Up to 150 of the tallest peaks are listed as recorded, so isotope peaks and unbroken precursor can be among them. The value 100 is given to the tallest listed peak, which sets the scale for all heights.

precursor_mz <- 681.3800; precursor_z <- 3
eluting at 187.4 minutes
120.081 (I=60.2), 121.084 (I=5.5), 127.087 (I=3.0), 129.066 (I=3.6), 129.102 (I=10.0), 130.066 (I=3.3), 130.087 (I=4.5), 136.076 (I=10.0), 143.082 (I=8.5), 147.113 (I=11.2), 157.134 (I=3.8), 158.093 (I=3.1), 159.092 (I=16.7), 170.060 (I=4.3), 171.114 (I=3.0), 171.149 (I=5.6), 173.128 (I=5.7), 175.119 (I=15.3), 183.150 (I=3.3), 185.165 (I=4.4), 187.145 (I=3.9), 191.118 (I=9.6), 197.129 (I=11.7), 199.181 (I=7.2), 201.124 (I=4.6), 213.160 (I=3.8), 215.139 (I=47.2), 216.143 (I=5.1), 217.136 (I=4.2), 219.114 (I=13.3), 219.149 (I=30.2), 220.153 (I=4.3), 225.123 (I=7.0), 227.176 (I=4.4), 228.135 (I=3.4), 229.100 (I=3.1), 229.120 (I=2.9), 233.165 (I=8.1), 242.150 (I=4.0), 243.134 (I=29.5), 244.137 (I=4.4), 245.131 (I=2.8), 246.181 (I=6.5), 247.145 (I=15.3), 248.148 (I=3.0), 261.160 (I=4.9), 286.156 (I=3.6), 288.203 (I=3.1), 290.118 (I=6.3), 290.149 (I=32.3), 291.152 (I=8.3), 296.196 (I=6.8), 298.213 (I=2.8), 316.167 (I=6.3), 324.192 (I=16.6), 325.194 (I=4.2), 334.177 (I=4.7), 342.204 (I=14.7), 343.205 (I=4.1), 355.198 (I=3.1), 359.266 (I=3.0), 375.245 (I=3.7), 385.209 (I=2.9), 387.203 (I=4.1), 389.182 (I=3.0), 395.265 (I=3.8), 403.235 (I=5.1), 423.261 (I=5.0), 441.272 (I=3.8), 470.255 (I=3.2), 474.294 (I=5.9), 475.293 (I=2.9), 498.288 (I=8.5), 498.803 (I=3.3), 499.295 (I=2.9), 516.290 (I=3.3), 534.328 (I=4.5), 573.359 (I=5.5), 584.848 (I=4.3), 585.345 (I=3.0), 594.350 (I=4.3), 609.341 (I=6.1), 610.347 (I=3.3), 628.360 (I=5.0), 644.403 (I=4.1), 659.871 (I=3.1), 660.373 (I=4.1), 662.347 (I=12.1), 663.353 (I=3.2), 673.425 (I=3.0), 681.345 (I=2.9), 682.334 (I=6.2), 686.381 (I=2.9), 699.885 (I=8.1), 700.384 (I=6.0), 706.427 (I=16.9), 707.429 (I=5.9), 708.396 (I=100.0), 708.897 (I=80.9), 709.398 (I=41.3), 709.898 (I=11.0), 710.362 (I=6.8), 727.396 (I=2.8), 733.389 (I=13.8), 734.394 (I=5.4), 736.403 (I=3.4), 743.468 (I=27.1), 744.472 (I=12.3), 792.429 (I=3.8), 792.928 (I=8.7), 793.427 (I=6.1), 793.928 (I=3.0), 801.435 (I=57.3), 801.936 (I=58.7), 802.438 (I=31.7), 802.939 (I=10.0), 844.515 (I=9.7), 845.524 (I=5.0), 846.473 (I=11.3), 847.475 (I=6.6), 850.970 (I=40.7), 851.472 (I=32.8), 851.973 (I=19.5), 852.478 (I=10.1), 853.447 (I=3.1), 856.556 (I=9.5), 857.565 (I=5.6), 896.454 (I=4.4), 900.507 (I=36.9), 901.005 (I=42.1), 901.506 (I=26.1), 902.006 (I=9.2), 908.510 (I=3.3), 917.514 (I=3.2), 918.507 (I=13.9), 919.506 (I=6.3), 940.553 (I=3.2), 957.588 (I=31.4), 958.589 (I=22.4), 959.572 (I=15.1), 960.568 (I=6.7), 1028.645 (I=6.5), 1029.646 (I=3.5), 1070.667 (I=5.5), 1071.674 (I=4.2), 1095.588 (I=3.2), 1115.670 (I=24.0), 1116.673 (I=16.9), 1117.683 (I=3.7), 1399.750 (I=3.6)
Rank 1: EIVVWPMLRPDIFTGLR
Reliability: 99%
Not ruled out: none found
Monoisotopic mass: 2041.1183 Da; Error: -0.1 ppm; Bond coverage: 10 of 16; Protein match: Fidgetin-like protein 1 (FIGNL1, Q6PIW4); Residues: 415-431
Assigned peaks: imm F at 120.081, imm F 13C at 121.084, y(1)-NH3 at 158.093, imm W at 159.092, internal GL at 171.114, y(1) at 175.119, internal IV-CO at 185.165, internal DI-CO at 201.124, internal IV at 213.160, a(2) at 215.139, a(2) 13C at 216.143, internal ML-CO at 217.136, b(2)-H2O at 225.123, internal PM at 229.100, internal DI at 229.120, internal IF-CO at 233.165, b(2) at 243.134, b(2) 13C at 244.137, internal ML at 245.131, internal IF at 261.160, internal VW at 286.156, y(2) at 288.203, b(3)-H2O at 324.192, b(3)-H2O 13C at 325.194, b(3) at 342.204, b(3) 13C at 343.205, b(4)-H2O at 423.261, b(4) at 441.272, internal PMLR at 498.288, internal PMLR 13C at 499.295, y(10)++ at 594.350, b(5)-H2O at 609.341, b(5)-H2O 13C at 610.347, y(11)++ at 659.871, y(11)++ 13C at 660.373, y(12)-NH3++ at 699.885, y(12)-NH3++ 13C at 700.384, y(6) at 706.427, y(6) 13C at 707.429, y(12)++ at 708.396, y(12)++ 13C at 708.897, y(12)++ 13C2 at 709.398, y(12)++ 13C3 at 709.898, internal PMLRPD at 710.362, y(13)-H2O++ at 792.429, y(13)-NH3++ at 792.928, y(13)-NH3++ 13C at 793.427, y(13)-NH3++ 13C2 at 793.928, y(13)++ at 801.435, y(13)++ 13C at 801.936, y(13)++ 13C2 at 802.438, y(13)++ 13C3 at 802.939, y(14)++ at 850.970, y(14)++ 13C at 851.472, y(14)++ 13C2 at 851.973, y(14)++ 13C3 at 852.478, y(15)++ at 900.507, y(15)++ 13C at 901.005, y(15)++ 13C2 at 901.506, y(15)++ 13C3 at 902.006, y(8) at 918.507, y(8) 13C at 919.506

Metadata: Organism: Homo sapiens. The peptides come from proteins digested with trypsin. Fragmentation technique: HCD.